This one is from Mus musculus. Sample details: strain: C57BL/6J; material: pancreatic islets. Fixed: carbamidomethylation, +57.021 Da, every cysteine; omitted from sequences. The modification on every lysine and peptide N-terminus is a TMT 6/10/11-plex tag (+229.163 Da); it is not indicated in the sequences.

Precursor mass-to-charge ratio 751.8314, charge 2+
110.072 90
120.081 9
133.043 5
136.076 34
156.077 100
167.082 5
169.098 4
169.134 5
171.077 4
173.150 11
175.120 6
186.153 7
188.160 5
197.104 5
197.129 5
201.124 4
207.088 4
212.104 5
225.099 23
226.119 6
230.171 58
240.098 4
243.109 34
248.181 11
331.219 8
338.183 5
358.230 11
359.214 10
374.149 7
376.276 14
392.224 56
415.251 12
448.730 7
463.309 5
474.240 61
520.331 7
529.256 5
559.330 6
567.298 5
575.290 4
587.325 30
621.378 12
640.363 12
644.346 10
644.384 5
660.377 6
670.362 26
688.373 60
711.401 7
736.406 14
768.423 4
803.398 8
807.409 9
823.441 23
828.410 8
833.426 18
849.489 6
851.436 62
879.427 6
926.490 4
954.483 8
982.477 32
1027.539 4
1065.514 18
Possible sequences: unassigned
Neutral mass: 1501.648 Da